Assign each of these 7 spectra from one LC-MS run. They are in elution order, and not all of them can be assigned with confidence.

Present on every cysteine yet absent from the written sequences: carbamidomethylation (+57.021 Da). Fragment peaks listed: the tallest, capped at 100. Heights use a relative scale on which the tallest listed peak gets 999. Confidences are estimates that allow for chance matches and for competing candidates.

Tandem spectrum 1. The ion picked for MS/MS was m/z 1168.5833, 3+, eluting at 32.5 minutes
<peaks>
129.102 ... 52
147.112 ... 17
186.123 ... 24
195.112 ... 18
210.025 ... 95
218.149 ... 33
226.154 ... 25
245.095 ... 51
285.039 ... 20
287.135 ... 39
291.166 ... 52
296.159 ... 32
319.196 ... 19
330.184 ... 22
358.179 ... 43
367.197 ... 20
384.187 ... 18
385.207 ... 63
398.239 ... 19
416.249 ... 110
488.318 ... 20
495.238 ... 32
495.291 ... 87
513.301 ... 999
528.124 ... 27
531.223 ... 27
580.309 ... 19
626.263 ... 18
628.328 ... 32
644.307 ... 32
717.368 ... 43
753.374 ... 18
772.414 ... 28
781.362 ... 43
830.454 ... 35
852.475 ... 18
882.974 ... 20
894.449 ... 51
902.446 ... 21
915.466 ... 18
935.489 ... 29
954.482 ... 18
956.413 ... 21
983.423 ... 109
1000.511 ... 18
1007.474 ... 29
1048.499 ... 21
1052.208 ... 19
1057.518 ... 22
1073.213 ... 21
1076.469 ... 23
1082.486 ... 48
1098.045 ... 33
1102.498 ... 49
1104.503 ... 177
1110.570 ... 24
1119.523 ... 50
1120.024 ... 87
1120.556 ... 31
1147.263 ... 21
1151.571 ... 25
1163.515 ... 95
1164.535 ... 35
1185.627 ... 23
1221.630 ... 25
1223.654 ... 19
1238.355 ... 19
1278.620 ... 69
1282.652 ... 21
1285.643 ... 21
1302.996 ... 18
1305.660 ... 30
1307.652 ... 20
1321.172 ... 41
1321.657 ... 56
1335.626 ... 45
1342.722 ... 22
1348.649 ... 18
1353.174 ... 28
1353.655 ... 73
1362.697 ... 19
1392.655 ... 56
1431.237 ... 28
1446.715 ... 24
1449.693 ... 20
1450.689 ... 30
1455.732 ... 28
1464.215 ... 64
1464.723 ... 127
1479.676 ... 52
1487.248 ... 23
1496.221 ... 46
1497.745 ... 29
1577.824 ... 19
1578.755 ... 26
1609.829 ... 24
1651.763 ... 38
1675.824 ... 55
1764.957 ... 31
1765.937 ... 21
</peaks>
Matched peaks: 129.102 y1-H2O, 147.112 y1, 186.123 internal-GK, 195.112 internal-PP, 218.149 y2, 226.154 internal-KP, 245.095 internal-PM(ox), 287.135 b3, 296.159 internal-PPT, 319.196 y3, 358.179 internal-PM(ox)I, 367.197 internal-PPTA, 384.187 b4, 398.239 y4-H2O, 416.249 y4, 495.238 y9-H2O++, 495.291 y5-H2O, 513.301 y5, 531.223 b5, 580.309 b6-CH4SO, 628.328 y6, 644.307 b6, 717.368 b7-CH4SO, 753.374 a7, 781.362 b7, 830.454 b8-CH4SO, 894.449 b8, 902.446 y17++, 954.482 b17-H2O++, 1007.474 y9, 1057.518 b9, 1073.213 y29+++, 1221.630 b11-CH4SO, 1278.620 y12, 1285.643 b11, 1305.660 y24++, 1353.174 y25-H2O++, 1353.655 y25-NH3++, 1450.689 y14, 1487.248 y27++, 1496.221 b27++, 1578.755 y15, 1675.824 y16
Shortlist:
* TGQPM(ox)IHIYLDKETGKPKGDATVSYEDPPTAK (prob. 99%)

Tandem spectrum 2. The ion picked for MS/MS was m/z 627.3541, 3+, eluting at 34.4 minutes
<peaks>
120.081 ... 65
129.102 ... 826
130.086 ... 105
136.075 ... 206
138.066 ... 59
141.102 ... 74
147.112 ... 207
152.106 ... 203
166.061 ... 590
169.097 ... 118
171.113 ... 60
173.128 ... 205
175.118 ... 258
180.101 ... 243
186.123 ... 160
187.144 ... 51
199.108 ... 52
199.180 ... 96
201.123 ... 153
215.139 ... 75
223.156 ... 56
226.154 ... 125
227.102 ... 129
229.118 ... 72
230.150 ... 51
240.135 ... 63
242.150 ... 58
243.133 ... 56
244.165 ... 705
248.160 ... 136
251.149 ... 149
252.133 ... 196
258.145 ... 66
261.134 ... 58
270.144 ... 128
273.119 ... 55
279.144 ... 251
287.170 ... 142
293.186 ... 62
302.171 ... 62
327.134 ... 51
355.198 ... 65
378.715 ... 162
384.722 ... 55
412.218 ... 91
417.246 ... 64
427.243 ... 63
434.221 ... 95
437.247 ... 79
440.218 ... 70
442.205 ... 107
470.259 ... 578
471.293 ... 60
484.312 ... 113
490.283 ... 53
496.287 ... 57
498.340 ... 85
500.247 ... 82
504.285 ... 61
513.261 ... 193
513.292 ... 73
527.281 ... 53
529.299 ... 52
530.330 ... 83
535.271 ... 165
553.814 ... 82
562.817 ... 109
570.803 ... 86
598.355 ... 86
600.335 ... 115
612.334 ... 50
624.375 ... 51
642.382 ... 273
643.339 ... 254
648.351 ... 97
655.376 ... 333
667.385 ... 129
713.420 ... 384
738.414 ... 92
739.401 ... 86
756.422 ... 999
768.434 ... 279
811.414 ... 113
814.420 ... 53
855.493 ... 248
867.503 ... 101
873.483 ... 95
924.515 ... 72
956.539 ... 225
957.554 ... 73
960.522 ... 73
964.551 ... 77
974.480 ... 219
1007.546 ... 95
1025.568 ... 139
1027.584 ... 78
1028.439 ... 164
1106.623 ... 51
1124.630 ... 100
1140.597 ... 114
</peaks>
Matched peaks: 129.102 y1-H2O, 130.086 y1-NH3, 147.112 y1, 226.154 y2-H2O, 240.135 internal-VTG-H2O, 244.165 y2, 252.133 internal-PAT-H2O, 258.145 internal-VTG, 270.144 internal-PAT, 273.119 b3, 287.170 internal-GTK, 302.171 internal-TVT, 355.198 y3-H2O, 378.715 b7++, 412.218 internal-GKPE, 427.243 b8++, 470.259 y4, 484.312 internal-KIEL, 496.287 b5-H2O, 504.285 b10-H2O++, 527.281 internal-PATVTG, 553.814 b11-H2O++, 562.817 b11++, 598.355 y5, 643.339 b6, 655.376 y6, 738.414 b7-H2O, 739.401 b7-NH3, 756.422 b7, 855.493 y8, 924.515 b9, 956.539 y9, 1007.546 b10-H2O, 1025.568 b10, 1027.584 y10, 1106.623 b11-H2O, 1124.630 b11
Shortlist:
* (carb)-AGTKIELPATVTGKPEPK (prob. 99%)

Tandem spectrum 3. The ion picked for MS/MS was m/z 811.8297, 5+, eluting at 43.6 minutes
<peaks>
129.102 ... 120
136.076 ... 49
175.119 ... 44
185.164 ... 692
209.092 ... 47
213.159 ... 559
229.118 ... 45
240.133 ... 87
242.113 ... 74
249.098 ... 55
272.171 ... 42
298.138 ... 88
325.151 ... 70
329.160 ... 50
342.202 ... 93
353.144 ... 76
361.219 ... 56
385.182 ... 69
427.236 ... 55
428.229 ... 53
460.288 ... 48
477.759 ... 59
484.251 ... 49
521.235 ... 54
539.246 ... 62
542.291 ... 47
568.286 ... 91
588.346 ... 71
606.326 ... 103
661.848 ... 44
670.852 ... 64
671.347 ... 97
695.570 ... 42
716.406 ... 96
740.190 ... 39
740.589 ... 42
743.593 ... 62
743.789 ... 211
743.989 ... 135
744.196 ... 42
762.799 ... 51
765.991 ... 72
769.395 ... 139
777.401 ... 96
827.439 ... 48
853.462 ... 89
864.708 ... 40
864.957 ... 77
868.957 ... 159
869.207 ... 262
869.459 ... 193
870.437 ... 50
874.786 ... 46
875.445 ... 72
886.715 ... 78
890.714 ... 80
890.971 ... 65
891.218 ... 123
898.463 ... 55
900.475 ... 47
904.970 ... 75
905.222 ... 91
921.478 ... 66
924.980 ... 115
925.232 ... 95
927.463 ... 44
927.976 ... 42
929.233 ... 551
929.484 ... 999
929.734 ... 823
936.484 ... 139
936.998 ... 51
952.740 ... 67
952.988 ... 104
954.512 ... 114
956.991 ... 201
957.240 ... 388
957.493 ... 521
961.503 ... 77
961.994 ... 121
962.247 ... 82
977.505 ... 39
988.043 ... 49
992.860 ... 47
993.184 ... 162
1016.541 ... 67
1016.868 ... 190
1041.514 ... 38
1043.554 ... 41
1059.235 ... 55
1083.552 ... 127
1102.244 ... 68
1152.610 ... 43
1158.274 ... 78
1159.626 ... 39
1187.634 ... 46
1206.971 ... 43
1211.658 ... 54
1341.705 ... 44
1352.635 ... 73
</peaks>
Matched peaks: 175.119 y1, 185.164 a2, 213.159 b2, 242.113 internal-PGS, 298.138 internal-PAE, 342.202 b3, 361.219 y3, 427.236 y7++, 460.288 y4, 477.759 y8++, 539.246 internal-PGSPAE, 588.346 y5, 606.326 y10++, 661.848 y11-H2O++, 670.852 y11++, 716.406 y6, 743.593 y35^5, 743.789 y35^5 isotope, 743.989 y35^5 2nd isotope, 744.196 y35^5 3rd isotope, 769.395 y36^5, 777.401 y13++, 853.462 y7, 870.437 y15++, 874.786 y23+++, 898.463 y24+++, 927.463 y16++, 954.512 y8, 992.860 y27+++, 1016.541 y28+++, 1016.868 y28+++ isotope, 1041.514 y18++, 1043.554 b21-NH3++, 1059.235 y29+++, 1083.552 y9, 1102.244 y30+++, 1158.274 y32+++, 1211.658 y10
Shortlist:
* LVEPGSPAEKAGLLAGDRLVEVNGENVEKETHQQVVSR (prob. 99%)

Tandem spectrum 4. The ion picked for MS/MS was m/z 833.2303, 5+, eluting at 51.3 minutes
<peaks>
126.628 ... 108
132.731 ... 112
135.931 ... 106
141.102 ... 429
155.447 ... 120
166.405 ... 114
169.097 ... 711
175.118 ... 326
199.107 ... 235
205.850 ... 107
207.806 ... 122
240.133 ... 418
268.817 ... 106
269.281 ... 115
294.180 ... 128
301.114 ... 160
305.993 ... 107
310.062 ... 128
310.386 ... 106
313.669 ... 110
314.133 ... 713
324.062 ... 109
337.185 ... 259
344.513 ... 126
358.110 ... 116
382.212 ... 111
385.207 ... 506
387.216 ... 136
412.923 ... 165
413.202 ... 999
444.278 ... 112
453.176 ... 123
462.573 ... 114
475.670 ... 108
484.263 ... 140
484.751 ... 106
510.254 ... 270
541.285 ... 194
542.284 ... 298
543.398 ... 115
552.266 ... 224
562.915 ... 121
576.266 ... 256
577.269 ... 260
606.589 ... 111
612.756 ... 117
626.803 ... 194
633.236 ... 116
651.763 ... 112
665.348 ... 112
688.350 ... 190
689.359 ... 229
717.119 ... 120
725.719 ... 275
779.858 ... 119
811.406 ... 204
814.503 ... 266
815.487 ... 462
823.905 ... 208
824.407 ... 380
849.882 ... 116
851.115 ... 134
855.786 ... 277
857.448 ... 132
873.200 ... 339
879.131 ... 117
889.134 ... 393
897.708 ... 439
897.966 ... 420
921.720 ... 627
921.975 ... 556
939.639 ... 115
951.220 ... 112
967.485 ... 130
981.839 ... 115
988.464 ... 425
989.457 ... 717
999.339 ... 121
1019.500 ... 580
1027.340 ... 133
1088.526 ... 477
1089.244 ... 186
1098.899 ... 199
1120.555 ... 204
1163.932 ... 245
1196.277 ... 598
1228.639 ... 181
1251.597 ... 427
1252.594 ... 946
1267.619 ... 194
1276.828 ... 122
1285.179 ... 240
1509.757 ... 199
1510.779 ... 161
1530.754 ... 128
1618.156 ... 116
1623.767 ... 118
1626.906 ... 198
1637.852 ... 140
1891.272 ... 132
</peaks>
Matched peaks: 240.133 b3, 294.180 y2, 510.254 y8++, 552.266 y4, 665.348 y5, 1019.500 y8, 1120.555 y9, 1163.932 y29+++, 1196.277 y30+++, 1228.639 y31+++, 1267.619 y10, 1509.757 y12, 1510.779 y25-NH3++, 1637.852 y13
Shortlist:
* AAPAPAPPPEPERPKEVEFDASKIKIEFTPEQIEEFK (prob. 90%)

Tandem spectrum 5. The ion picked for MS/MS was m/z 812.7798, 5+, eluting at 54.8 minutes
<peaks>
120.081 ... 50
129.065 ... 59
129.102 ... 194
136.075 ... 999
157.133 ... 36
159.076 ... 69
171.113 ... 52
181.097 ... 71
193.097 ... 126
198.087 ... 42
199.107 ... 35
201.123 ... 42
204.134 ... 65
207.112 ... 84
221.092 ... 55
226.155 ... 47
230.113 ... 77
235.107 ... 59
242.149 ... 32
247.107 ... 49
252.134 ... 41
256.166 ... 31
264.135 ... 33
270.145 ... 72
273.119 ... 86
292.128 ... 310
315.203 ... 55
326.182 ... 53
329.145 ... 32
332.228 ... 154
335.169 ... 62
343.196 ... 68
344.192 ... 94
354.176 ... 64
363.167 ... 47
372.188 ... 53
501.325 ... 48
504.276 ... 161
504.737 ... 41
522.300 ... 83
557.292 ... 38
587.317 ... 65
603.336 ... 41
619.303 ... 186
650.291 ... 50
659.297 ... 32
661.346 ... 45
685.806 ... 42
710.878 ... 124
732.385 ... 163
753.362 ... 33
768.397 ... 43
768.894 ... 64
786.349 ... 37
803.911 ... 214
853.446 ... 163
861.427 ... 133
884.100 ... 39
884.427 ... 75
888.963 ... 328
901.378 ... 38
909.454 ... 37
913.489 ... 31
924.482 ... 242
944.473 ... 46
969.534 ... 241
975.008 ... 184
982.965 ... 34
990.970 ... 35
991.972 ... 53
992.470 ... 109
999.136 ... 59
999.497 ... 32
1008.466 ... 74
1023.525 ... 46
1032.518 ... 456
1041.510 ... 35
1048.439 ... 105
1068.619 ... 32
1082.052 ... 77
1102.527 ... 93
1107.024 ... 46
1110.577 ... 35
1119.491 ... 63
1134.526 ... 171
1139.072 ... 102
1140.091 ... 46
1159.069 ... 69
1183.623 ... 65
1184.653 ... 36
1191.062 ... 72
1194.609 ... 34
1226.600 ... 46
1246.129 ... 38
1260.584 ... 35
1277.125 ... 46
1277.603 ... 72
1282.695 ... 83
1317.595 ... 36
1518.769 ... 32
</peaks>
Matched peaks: 120.081 imm F, 129.065 b2, 129.102 y1-H2O, 136.075 imm Y, 204.134 y2, 242.149 internal-AIG, 252.134 internal-PTA-H2O, 264.135 a3, 270.145 internal-PTA, 292.128 b3, 315.203 y3-NH3, 332.228 y3, 335.169 a4, 343.196 internal-KVD, 363.167 b4, 504.276 y5, 587.317 internal-PKVDF, 619.303 y6, 732.385 y7, 861.427 y8, 884.100 y25+++, 884.427 y25+++ isotope, 982.965 y18++, 992.470 y9, 1102.527 y21-CH4SO++, 1134.526 y21++, 1159.069 y22-CH4SO++, 1191.062 y22++, 1226.600 y23++, 1277.125 y24++
Shortlist:
* AGYAGEDCPKVDFPTAIGM(ox)VVERDDGSTLMEIDGDKGK (prob. 55%)
* AGYAGEDCPKVDFPTAIGMVVERDDGSTLM(ox)EIDGDKGK (prob. 30%)
Localization is not certain.

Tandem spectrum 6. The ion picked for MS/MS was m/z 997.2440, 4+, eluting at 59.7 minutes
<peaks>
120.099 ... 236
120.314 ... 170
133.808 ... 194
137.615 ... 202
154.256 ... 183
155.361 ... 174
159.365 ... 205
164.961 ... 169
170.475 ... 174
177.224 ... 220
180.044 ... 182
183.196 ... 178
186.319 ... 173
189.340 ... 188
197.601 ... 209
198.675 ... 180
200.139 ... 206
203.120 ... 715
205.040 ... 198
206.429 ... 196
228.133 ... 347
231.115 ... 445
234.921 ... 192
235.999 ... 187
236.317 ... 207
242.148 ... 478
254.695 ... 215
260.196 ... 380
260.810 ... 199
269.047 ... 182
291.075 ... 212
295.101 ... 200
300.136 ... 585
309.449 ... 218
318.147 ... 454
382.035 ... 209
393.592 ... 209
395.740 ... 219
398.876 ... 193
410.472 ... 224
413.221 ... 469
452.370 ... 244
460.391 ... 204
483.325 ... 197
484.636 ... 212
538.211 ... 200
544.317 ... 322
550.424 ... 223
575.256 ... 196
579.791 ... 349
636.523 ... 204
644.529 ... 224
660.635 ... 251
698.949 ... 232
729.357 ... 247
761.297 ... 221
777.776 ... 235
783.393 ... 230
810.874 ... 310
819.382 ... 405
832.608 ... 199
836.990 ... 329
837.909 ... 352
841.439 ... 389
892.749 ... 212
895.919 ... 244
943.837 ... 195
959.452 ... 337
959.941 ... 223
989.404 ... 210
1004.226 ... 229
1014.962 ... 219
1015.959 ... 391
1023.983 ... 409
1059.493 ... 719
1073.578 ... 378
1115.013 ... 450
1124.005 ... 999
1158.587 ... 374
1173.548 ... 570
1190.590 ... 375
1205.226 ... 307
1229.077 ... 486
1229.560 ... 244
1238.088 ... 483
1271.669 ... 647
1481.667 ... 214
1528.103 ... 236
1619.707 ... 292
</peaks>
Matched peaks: 203.120 a2, 231.115 b2, 260.196 y2, 300.136 b3-H2O, 318.147 b3, 413.221 b4-H2O, 544.317 b5, 579.791 b10++, 783.393 b7-H2O, 837.909 y14++, 959.452 y16++, 1014.962 y17-H2O++, 1023.983 y17++, 1059.493 y18++, 1115.013 y19-H2O++, 1124.005 y19++, 1158.587 b10, 1173.548 y20++, 1190.590 y9, 1205.226 b31+++, 1229.077 y21-NH3++, 1271.669 b11
Shortlist:
* MVSLLQEKNDLQLQVQ(deam)AEQDNLADAEERCDQLIK (prob. 85%)

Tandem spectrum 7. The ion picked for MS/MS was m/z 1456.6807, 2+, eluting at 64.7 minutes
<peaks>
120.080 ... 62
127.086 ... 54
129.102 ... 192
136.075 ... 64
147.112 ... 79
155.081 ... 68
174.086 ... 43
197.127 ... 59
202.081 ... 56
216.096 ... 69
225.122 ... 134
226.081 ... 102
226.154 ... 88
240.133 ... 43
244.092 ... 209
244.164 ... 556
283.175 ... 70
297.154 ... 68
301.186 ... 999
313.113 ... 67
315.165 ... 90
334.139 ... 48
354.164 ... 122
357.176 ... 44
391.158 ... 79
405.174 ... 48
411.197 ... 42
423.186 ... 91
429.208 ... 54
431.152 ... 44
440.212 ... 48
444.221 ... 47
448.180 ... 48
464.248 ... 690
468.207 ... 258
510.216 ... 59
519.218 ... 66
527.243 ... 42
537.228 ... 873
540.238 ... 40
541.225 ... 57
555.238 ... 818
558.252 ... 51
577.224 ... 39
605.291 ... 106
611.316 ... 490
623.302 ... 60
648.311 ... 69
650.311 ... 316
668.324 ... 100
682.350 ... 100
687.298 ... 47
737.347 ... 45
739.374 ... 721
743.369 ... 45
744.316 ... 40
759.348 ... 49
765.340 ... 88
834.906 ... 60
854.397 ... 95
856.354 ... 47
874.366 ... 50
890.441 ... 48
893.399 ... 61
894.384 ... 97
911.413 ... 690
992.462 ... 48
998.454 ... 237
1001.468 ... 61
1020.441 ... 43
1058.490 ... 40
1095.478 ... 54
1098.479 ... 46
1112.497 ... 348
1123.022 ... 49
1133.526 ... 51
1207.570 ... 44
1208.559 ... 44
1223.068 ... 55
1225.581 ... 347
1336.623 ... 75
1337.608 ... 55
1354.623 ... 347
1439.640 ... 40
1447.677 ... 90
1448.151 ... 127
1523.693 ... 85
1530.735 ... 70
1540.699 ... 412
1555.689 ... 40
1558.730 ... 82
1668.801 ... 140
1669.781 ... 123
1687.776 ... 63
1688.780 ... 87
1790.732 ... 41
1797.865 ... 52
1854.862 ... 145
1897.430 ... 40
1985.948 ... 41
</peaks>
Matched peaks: 120.080 imm F, 127.086 internal-GP-CO, 129.102 y1-H2O, 136.075 imm Y, 147.112 y1, 155.081 internal-GP, 174.086 internal-NS-CO, 197.127 a2, 202.081 internal-NS, 216.096 internal-EN-CO, 225.122 b2, 226.081 internal-EN-H2O, 226.154 y2-H2O, 244.092 internal-EN, 244.164 y2, 283.175 y3-H2O, 297.154 internal-NSL-H2O, 301.186 y3, 315.165 internal-NSL, 334.139 internal-EFG, 354.164 b3, 357.176 internal-LEN, 391.158 internal-NEF, 429.208 internal-NSLN, 440.212 a4, 444.221 internal-EKW, 448.180 internal-NEFG, 464.248 y4, 468.207 b4, 527.243 a5, 537.228 b5-H2O, 555.238 b5, 611.316 y5, 650.311 b6-H2O, 668.324 b6, 682.350 y6, 739.374 y7, 765.340 b7-NH3, 834.906 y15++, 854.397 y8, 893.399 b8-H2O, 894.384 b8-NH3, 911.413 b8, 992.462 b17-H2O++, 998.454 y10, 1001.468 b17++, 1058.490 b9, 1095.478 y11-NH3, 1098.479 b10-NH3, 1112.497 y11, 1123.022 y20++, 1207.570 y12-H2O, 1208.559 y12-NH3, 1223.068 y22++, 1225.581 y12, 1336.623 y13-H2O, 1337.608 y13-NH3, 1354.623 y13, 1447.677 p-H2O++, 1448.151 p-NH3++, 1523.693 y14-NH3, 1540.699 y14, 1558.730 b13, 1668.801 y15, 1687.776 b14, 1688.780 b14 isotope, 1854.862 y17
Shortlist:
* (pyro)-QLENSLNEFGEKWELNSGDGAFYGPK (prob. 90%)

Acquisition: The sample was taken from Homo sapiens. Proteolysis: trypsin. Frag. method: HCD.